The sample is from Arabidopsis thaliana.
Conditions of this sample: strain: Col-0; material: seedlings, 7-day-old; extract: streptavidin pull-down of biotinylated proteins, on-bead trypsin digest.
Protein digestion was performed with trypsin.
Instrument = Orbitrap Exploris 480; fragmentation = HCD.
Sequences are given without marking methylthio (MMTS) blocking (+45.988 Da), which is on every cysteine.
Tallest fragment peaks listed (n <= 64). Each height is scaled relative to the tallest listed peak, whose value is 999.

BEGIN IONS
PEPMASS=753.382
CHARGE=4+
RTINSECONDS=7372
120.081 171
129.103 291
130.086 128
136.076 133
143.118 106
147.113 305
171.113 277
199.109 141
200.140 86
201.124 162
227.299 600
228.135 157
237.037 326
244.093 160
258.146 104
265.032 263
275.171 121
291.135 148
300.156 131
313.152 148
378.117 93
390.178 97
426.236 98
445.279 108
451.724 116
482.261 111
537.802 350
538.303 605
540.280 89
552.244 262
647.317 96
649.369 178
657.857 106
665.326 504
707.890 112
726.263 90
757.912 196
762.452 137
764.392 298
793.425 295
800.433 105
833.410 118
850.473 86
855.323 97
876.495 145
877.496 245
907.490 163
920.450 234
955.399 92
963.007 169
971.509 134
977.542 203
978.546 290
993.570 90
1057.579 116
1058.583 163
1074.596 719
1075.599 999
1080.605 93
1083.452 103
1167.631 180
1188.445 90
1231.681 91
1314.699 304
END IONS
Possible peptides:
* EVHDAIVSSMQDLATVFSSYKDEVLVK (highly likely, 90%)
Modified residues: none
Elemental formula: C133H212N32O45S
Calculated mass: 3009.5005 Da
Explained intensity: 35%
Bond coverage: 12 of 26
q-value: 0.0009
Neutral mass: 3009.499 Da
Peak assignments: 147.113 = y1, 993.570 = y8, 1080.605 = y9, 1167.631 = y10, 1314.699 = y11, 657.857 = y11²⁺, 757.912 = y13²⁺, 793.425 = y14²⁺, 907.490 = y16²⁺, 971.509 = y17²⁺, 552.244 = b5, 665.326 = b6, 764.392 = b7, 129.103 = y1-H2O, 130.086 = y1-NH3, 963.007 = y17-NH3²⁺, 647.317 = b6-H2O, 833.410 = b8-H2O, 920.450 = b9-H2O, 201.124 = a2, 300.156 = int DAI, 120.081 = imm. F, 136.076 = imm. Y